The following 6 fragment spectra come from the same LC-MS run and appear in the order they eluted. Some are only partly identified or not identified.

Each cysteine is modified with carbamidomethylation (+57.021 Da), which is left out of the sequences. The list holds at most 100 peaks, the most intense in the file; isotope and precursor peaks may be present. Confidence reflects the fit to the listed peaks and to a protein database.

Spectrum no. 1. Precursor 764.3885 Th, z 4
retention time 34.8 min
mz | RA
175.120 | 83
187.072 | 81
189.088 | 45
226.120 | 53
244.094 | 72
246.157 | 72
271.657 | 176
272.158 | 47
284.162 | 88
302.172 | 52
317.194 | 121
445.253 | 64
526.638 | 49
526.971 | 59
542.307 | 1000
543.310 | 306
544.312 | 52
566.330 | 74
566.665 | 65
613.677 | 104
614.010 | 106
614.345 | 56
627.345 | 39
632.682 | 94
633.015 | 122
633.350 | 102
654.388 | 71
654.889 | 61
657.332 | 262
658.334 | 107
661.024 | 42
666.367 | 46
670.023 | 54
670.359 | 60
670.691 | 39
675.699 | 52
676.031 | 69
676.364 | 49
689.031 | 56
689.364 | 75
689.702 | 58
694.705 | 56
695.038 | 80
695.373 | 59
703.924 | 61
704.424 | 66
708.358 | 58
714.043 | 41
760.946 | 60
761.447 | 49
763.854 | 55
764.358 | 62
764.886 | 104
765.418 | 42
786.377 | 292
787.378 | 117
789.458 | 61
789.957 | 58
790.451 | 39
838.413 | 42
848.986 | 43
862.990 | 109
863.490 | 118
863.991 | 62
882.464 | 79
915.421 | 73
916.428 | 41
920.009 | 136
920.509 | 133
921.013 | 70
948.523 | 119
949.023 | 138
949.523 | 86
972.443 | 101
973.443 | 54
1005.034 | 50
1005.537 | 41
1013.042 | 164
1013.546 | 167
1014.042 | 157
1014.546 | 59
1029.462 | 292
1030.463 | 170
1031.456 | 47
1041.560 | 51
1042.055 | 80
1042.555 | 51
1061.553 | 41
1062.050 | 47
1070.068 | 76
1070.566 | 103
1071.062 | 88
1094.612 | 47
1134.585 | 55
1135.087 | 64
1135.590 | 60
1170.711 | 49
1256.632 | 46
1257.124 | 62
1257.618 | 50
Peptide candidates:
  STIVKQMRILHVNGFNGEGGEEDPQAAR picked at isotope +1	90%
Modifications: none; Chemical formula: C129H209N41O43S; Matched intensity: 85%; Species: Homo sapiens
Interpreted peaks: y1 (175.120), int(GE) (187.072), b2 (189.088), int(PQ) (226.120), int(GEG) (244.094), y2 (246.157), y5(2+) (271.657), y5(2+) iso1 (272.158), b3-H2O (284.162), b3 (302.172), y3 (317.194), y4 (445.253), b14(3+) (526.638), b14(3+) iso1 (526.971), y5 (542.307), y5 iso1 (543.310), y5 iso2 (544.312), b16(3+) (613.677), b16(3+) iso1 (614.010), b16(3+) iso2 (614.345), b17(3+) (632.682), b17(3+) iso1 (633.015), b17(3+) iso2 (633.350), b11(2+) (654.388), b11(2+) iso1 (654.889), y6 (657.332), y6 iso1 (658.334), b18(3+) (675.699), b18(3+) iso1 (676.031), b18(3+) iso2 (676.364), b19(3+) (694.705), b19(3+) iso1 (695.038), b19(3+) iso2 (695.373), b12(2+) (703.924), b12(2+) iso1 (704.424), b13(2+) (760.946), b13(2+) iso1 (761.447), y7 (786.377), y7 iso1 (787.378), b14(2+) (789.458), b14(2+) iso1 (789.957), b15(2+) (862.990), b15(2+) iso1 (863.490), b15(2+) iso2 (863.991), y8 (915.421), y8 iso1 (916.428), b16(2+) (920.009), b16(2+) iso1 (920.509), b16(2+) iso2 (921.013), b17(2+) (948.523), b17(2+) iso1 (949.023), b17(2+) iso2 (949.523), y9 (972.443), y9 iso1 (973.443), b18(2+) (1013.042), b18(2+) iso1 (1013.546), b18(2+) iso2 (1014.042), b18(2+) iso3 (1014.546), y10 (1029.462), y10 iso1 (1030.463), b19(2+) (1041.560), b19(2+) iso1 (1042.055), b19(2+) iso2 (1042.555), b20-NH3(2+) (1061.553), b20-NH3(2+) iso1 (1062.050), b20(2+) (1070.068), b20(2+) iso1 (1070.566), b20(2+) iso2 (1071.062), b21(2+) (1134.585), b21(2+) iso1 (1135.087), b21(2+) iso2 (1135.590), b10 (1170.711), b23(2+) (1256.632), b23(2+) iso1 (1257.124), b23(2+) iso2 (1257.618)

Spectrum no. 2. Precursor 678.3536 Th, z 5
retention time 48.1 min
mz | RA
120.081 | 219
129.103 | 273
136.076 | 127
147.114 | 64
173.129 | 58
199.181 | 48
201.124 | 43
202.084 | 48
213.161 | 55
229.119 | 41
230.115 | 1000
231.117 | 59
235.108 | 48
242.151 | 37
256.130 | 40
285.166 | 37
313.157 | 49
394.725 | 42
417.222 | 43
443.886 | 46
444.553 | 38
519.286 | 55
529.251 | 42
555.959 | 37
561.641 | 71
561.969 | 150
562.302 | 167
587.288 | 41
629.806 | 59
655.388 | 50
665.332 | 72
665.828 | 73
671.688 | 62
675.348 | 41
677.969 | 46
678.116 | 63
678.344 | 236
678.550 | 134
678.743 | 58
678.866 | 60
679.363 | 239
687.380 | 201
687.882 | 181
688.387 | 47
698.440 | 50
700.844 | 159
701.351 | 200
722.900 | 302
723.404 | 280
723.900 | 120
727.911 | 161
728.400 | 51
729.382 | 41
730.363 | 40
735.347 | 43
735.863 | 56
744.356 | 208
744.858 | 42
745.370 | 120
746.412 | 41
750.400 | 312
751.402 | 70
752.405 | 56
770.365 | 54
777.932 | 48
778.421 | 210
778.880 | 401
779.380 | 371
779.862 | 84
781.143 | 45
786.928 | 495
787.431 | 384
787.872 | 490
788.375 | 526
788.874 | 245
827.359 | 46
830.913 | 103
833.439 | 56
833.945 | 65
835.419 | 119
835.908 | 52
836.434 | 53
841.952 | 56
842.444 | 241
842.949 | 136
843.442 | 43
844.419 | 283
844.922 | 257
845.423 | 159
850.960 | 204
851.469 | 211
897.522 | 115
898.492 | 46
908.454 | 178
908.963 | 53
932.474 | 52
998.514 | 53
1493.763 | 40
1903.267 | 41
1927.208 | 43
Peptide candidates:
  KDSETGENIRQAASSLQQASLKLFEM[Oxidation]AYKK	90%
Modifications: oxidation on M26; Chemical formula: C145H239N41O50S; Matched intensity: 70%; Species: Homo sapiens
Interpreted peaks: imm F (120.081), y1-H2O (129.103), imm Y (136.076), y1 (147.114), int(SL-CO) (173.129), int(SL) (201.124), int(AAS) (230.115), int(AAS) iso1 (231.117), int(AY) (235.108), int(LQ) (242.151), int(RQ) (285.166), b12(3+) (443.886), b11(2+) (629.806), b12(2+) (665.332), b12(2+) iso1 (665.828), y11(2+) (687.380), y11(2+) iso1 (687.882), y11(2+) iso2 (688.387), b13(2+) (700.844), b20(3+) (701.351), y12(2+) (722.900), y12(2+) iso1 (723.404), y12(2+) iso2 (723.900), b14(2+) (744.356), b14(2+) iso1 (744.858), y13-H2O(2+) (777.932), y13-NH3(2+) (778.421), b15-H2O(2+) (778.880), b15-H2O(2+) iso1 (779.380), y13(2+) (786.928), y13(2+) iso1 (787.431), b15(2+) (787.872), b15(2+) iso1 (788.375), b15(2+) iso2 (788.874), b16-H2O(2+) (835.419), b16-NH3(2+) (835.908), y14-H2O(2+) (841.952), y14-NH3(2+) (842.444), y14-NH3(2+) iso1 (842.949), b16(2+) (844.419), b16(2+) iso1 (844.922), b16(2+) iso2 (845.423), y14(2+) (850.960), y14(2+) iso1 (851.469), y15-H2O(2+) (898.492), b17(2+) (908.454), b17(2+) iso1 (908.963)

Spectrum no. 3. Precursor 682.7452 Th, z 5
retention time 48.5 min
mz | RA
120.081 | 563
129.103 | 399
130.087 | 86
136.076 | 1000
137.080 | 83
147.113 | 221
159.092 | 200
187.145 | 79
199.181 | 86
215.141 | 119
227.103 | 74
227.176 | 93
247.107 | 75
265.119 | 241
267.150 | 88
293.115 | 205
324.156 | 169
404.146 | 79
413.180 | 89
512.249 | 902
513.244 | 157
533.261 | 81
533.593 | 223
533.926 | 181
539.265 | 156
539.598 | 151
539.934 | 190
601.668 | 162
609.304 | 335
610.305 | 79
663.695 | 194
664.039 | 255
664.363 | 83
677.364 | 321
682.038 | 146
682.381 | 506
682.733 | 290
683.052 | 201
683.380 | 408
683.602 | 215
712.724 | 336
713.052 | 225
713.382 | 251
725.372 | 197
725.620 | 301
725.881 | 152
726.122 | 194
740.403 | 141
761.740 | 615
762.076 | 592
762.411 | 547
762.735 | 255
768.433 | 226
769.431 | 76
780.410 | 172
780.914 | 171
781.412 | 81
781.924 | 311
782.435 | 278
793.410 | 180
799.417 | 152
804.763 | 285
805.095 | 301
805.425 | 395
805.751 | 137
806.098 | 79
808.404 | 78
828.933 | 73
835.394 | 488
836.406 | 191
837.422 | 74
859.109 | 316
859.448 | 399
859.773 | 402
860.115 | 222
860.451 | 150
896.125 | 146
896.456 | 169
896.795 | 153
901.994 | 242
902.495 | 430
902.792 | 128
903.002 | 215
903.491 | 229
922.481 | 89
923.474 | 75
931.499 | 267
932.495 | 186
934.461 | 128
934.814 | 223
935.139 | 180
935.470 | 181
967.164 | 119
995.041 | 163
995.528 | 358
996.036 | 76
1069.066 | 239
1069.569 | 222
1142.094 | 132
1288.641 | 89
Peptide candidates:
  VPNSNPPEYEFFWGLRSYYETSKMKVLK	90%
Modifications: none; Chemical formula: C160H233N37O44S; Matched intensity: 47%; Species: Homo sapiens
Interpreted peaks: imm F (120.081), y1-H2O (129.103), y1-NH3 (130.087), imm Y (136.076), imm Y iso1 (137.080), y1 (147.113), imm W (159.092), int(PE) (227.103), int(EY-CO) (265.119), int(EY) (293.115), int(PPE) (324.156), int(PNSN) (413.180), b5 (512.249), y15(3+) (601.668), b6 (609.304), b6 iso1 (610.305), y16(3+) (663.695), y17(3+) (712.724), y18(3+) (761.740), y18(3+) iso1 (762.076), y18(3+) iso2 (762.411), y19(3+) (804.763), y19(3+) iso1 (805.095), y19(3+) iso2 (805.425), b8 (835.394), y20(3+) (859.109), y20(3+) iso1 (859.448), y15(2+) (901.994), y15(2+) iso1 (902.495), y15(2+) iso2 (903.002), y22(3+) (934.461), y16(2+) (995.041), y18(2+) (1142.094)

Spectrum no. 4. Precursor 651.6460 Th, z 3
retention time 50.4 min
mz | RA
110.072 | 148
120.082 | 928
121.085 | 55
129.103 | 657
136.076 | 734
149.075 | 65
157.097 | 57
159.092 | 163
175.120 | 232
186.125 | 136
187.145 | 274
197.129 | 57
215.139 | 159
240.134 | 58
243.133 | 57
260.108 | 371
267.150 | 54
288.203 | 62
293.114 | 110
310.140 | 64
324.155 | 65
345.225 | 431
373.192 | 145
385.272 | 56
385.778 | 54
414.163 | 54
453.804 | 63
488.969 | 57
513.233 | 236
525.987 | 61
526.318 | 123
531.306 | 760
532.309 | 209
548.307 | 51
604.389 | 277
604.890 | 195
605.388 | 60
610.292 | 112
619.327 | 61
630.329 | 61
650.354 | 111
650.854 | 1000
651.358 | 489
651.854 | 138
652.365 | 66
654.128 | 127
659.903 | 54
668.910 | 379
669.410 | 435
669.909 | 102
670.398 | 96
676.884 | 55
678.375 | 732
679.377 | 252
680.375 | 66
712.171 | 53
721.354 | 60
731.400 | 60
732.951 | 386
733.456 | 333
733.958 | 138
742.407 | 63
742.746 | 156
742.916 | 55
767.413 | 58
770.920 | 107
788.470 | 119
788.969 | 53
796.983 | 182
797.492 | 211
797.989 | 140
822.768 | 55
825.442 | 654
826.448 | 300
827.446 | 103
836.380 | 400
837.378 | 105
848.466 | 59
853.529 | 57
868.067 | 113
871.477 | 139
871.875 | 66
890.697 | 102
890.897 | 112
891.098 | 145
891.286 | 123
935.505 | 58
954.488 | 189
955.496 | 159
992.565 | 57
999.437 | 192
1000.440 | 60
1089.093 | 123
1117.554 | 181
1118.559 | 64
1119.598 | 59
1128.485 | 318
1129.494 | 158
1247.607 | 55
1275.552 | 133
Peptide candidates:
  VPNSN[Deamidated]PPEYEFFWGLR	55%
  VPN[Deamidated]SNPPEYEFFWGLR	40%
The site of the modification is ambiguous.
Species: Homo sapiens
Interpreted peaks for the first candidate: imm F (120.082), imm F iso1 (121.085), imm Y (136.076), imm W (159.092), y1 (175.120), b2 (197.129), y2 (288.203), int(EY) (293.114), int(N[Deamidated]PP) (310.140), int(PPE) (324.155), y3 (345.225), int(PNSN[Deamidated]) (414.163), b5 (513.233), y4 (531.306), y4 iso1 (532.309), b6 (610.292), y5 (678.375), y5 iso1 (679.377), y5 iso2 (680.375), y6 (825.442), y6 iso1 (826.448), y6 iso2 (827.446), b8 (836.380), b8 iso1 (837.378), y7 (954.488), y7 iso1 (955.496), b9 (999.437), b9 iso1 (1000.440), y8 (1117.554), y8 iso1 (1118.559), b10 (1128.485), b10 iso1 (1129.494), b11 (1275.552)

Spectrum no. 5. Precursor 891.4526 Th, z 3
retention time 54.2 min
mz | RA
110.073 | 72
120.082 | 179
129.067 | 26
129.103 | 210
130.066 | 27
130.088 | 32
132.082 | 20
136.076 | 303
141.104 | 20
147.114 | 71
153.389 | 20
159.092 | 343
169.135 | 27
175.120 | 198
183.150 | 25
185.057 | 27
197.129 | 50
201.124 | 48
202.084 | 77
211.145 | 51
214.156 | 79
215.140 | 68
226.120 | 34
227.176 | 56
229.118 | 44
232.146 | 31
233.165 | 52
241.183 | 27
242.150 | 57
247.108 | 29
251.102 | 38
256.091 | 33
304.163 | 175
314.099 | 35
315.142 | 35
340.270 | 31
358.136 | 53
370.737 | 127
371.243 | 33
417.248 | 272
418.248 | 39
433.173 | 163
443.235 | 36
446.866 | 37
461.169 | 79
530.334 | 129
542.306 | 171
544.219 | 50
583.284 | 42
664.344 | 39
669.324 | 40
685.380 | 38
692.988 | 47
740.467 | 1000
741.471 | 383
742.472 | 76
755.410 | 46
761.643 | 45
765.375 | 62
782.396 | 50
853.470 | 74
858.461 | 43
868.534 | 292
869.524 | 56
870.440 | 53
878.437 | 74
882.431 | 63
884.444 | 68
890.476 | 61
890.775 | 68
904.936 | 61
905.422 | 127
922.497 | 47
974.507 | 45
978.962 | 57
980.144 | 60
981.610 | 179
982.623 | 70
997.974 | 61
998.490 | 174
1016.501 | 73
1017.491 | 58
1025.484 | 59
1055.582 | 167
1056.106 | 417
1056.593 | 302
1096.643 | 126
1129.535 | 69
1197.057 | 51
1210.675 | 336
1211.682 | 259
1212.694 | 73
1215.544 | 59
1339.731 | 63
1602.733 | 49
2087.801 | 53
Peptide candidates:
  QIAEGTSISEMWQ[Deamidated]NDLQPLLIER	70%
  QIAEGTSISEMWQNDLQPLLIER picked at isotope +1	25%
Species: Homo sapiens
Interpreted peaks for the first candidate: imm W (159.092), y1 (175.120), int(PL-CO) (183.150), int(SI) (201.124), int(PL) (211.145), a2 (214.156), int(QP) (226.120), int(LL) (227.176), int(DL) (229.118), b2 (242.150), y2 (304.163), y6(2+) (370.737), y6(2+) iso1 (371.243), y3 (417.248), y3 iso1 (418.248), y4 (530.334), b6-NH3 (583.284), b7-H2O (669.324), y6 (740.467), y6 iso1 (741.471), y6 iso2 (742.472), b8-H2O (782.396), y7 (868.534), b9-NH3 (870.440), y14-H2O(2+) (884.444), y8 (981.610), b10-H2O (998.490), b10 (1016.501), y9 (1096.643), b11-H2O (1129.535), y10 (1210.675), y10 iso1 (1211.682), y10 iso2 (1212.694), y11 (1339.731)

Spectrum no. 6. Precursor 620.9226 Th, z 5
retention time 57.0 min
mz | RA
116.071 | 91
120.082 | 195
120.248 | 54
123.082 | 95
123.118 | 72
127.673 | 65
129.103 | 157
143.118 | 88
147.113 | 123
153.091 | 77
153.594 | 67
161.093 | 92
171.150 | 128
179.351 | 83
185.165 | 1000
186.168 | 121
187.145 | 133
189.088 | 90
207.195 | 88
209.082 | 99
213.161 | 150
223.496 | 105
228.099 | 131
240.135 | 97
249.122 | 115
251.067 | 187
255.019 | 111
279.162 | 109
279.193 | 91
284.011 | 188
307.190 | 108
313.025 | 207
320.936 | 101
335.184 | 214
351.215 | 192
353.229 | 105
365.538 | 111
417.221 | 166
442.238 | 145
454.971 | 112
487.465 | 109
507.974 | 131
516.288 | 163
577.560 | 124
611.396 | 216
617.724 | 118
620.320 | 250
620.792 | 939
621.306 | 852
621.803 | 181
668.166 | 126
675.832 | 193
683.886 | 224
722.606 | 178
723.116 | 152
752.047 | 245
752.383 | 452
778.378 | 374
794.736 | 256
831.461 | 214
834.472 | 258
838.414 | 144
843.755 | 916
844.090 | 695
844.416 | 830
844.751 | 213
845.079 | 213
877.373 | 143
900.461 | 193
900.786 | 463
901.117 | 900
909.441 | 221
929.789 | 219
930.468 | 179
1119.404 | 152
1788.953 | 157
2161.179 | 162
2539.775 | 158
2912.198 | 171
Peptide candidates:
  VLTSGIFETKFQVDKVNFHMFDVGGQR picked at isotope +1	90%
Modifications: none; Chemical formula: C141H215N37O40S; Matched intensity: 26%; Species: Homo sapiens
Interpreted peaks: imm F (120.082), a2 (185.165), a2 iso1 (186.168), b2 (213.161), y4 (417.221), y5 (516.288), y7 (778.378), y20(3+) (794.736), y21(3+) (843.755), y21(3+) iso1 (844.090), y23(3+) (900.461), y8 (909.441), y16-NH3(2+) (930.468)

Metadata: Origin (species): Homo sapiens. The enzyme used for digestion was trypsin. The peptide ions were fragmented by HCD.